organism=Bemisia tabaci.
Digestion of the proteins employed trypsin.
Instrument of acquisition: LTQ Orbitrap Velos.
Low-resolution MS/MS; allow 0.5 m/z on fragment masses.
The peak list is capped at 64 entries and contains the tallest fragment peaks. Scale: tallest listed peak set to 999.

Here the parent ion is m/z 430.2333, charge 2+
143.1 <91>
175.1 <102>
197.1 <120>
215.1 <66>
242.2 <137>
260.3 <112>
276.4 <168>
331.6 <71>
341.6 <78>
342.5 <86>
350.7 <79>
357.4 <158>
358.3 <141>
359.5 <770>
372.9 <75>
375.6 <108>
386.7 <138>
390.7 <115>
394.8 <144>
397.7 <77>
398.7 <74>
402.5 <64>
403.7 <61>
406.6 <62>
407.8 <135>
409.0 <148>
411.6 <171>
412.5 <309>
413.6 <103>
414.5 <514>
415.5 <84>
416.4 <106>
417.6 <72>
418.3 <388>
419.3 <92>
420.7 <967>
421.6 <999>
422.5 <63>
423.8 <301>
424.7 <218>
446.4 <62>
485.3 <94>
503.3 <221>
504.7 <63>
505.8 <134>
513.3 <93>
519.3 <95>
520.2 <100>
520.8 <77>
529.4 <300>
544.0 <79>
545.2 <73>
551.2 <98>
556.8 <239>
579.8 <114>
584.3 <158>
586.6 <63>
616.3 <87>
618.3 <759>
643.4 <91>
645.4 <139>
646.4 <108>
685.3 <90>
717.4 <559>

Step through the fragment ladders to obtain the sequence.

From precursor m/z 430.2333 and charge 2+, the neutral mass comes to 858.452 Da.

y series, reading in from the C-terminus, initial value water plus a proton (19.018):
y1 175.1: +156.1 = R
y2 276.4: +101.3 = T
y4 503.3: +226.9 = a gap that may be A + R, or K/Q + V, or L/I + N (this step gives no order)
y5 618.3: +115.0 = D
y6 717.4: +99.1 = V
Delta mass, final y ion to intact peptide (MH+): 142.1 = maybe A + A

The b series goes from the N-terminus, and its starting value is a proton (1.007):
b2 143.1: +142.1 = maybe A + A
b3 242.2: +99.1 = V
b5 485.3: +243.1 = a gap that may be D + K/Q, or E + N, or G + W, or R + S (this step gives no order)
b6 584.3: +99.0 = V
b7 685.3: +101.0 = T
Interval from the last b ion to the full peptide (MH+ less H2O): 156.1 = R

The complement of y 503.3 lies 128.1 from b 485.3: K/Q

That gives [142.1 Da]VD(K/Q)VTR; these steps do not settle the rest.

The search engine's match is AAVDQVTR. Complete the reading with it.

142.1: AA, 142.074 by calculation
The whole peptide comes to 858.456 Da, against 858.452 measured.

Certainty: 99%
Fragment annotation: 421.6 [precursor-H2O^2+] | 359.5 [y6^2+] | 618.3 [y5] | 717.4 [y6] | 503.3 [y4] | 276.4 [y2] | 357.4 [b4 or y3-H2O] | 584.3 [b6] | 394.8 [y7^2+] | 242.2 [b3] | 175.1 [y1] | 485.3 [b5] | 143.1 [b2] | 685.3 [b7]